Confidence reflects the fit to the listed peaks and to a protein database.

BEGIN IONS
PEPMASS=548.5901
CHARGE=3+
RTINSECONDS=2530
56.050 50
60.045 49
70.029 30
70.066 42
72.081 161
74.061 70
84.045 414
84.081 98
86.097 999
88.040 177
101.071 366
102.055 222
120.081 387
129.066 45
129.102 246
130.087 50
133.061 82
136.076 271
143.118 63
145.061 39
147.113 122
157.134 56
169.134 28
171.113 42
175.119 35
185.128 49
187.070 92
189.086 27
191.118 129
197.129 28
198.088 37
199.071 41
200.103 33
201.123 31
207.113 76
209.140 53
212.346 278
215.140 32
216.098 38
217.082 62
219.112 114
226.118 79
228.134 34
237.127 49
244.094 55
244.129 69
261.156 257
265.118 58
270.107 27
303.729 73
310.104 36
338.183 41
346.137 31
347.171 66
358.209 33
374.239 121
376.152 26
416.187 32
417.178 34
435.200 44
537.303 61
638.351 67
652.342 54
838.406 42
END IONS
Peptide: FAQSEADQETYLNK [0.99]
Modifications: none
Formula: C71H106N18O27
Error: +0.6 ppm
Intensity explained: 73%
Cleavages seen: 7 of 13
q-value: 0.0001
Protein: Methyl-accepting chemotaxis protein (FTRO_0060570, A0A3F3H0D2)
Protein positions: 121-134
What each peak is: imm S (60.045), y1++ (74.061), imm E-H2O (84.045), imm K-NH3 (84.081), imm L/I (86.097), imm D (88.040), imm Q (101.071), imm E (102.055), imm F (120.081), y1-H2O (129.102), y1-NH3 (130.087), imm Y (136.076), y1 (147.113), internal-AD (187.070), internal-SE-CO (189.086), a2 (191.118), internal-QS-H2O (198.088), internal-SE-H2O (199.071), internal-AQ (200.103), internal-QS (216.098), internal-SE (217.082), b2 (219.112), internal-LN (228.134), internal-DQ (244.094), y2-NH3 (244.129), y2 (261.156), internal-TY (265.118), b3 (347.171), y3 (374.239), b4-NH3 (417.178), y4 (537.303), y5 (638.351)

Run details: This one is from Fructobacillus tropaeoli. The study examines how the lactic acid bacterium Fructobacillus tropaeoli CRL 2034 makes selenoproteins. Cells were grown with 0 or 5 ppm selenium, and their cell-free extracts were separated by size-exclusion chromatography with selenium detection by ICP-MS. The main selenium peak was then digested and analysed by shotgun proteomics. The sample: strain: CRL 2034; material: cell-free extract; medium: MRSf; time: 24 h growth; extract: size-exclusion chromatography selenium peak fraction, trypsin digest. Proteins were subjected to digestion with trypsin. Fragmentation: HCD; instrument: Q Exactive HF.